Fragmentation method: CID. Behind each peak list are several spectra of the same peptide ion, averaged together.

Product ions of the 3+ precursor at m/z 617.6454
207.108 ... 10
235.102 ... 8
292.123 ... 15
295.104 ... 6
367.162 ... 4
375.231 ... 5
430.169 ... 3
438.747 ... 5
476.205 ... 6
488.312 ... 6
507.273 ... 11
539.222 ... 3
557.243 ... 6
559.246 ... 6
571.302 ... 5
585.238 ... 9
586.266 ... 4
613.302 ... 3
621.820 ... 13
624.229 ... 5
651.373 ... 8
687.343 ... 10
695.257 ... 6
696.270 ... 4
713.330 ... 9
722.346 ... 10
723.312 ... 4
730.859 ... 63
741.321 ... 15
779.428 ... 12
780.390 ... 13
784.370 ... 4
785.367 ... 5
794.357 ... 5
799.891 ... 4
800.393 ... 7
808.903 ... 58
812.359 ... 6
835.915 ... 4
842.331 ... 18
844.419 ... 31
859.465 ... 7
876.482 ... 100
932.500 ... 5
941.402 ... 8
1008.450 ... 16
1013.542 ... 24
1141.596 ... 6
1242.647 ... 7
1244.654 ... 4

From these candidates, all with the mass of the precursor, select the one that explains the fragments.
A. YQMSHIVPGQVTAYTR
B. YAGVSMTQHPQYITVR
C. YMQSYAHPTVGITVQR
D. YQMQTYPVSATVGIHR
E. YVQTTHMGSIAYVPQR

Option B, YAGVSMTQHPQYITVR.

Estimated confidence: 99%
Peak annotations: 375.231: y3; 488.312: y4; 651.373: y5; 779.428: y6; 876.482: y7; 438.747: y7 2+; 1013.542: y8; 507.273: y8 2+; 1141.596: y9; 571.302: y9 2+; 1242.647: y10; 621.820: y10 2+; 687.343: y11 2+; 730.859: y12 2+; 780.390: y13 2+; 808.903: y14 2+; 844.419: y15 2+; 235.102: b2; 292.123: b3; 859.465: y7-NH3; 613.302: y10-NH3 2+; 722.346: y12-NH3 2+; 799.891: y14-H2O 2+; 800.393: y14-NH3 2+; 835.915: y15-NH3 2+; 207.108: a2; 367.162: int. TQH